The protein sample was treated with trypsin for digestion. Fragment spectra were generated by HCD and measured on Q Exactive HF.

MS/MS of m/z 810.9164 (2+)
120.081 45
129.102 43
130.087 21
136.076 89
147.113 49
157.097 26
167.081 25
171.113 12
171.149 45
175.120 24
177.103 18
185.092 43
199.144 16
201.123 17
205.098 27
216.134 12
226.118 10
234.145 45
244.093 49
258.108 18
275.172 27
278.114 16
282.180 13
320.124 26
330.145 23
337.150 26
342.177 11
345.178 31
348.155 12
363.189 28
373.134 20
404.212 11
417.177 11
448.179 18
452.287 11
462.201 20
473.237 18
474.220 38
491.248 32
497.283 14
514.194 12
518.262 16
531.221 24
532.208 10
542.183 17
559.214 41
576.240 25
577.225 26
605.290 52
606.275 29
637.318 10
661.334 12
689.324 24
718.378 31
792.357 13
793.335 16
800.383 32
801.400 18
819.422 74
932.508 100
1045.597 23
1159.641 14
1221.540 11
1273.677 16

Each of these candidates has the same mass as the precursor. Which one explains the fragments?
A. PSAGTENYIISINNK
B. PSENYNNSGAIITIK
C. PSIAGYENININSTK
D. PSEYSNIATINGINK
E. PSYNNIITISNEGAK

E (PSYNNIITISNEGAK). The b and y ion matches total 2 for A, 2 for B, 2 for C, 2 for D and 16 for E.

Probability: 99%
Fragment ions: y1-H2O 129.102, y1-NH3 130.087, Imm-Y 136.076, y1 147.113, a2 157.097, b2-H2O 167.081, b2 185.092, y2-NH3 201.123, internal NE 244.093, internal EGA 258.108, y3 275.172, internal YN 278.114, b3-H2O 330.145, internal NNI 342.177, b3 348.155, y4 404.212, b4 462.201, y5 518.262, b5-NH3 559.214, b5 576.240, y6 605.290, a6 661.334, b6 689.324, y7 718.378, y8-H2O 801.400, y8 819.422, y9 932.508, y10 1045.597, y11 1159.641, y12 1273.677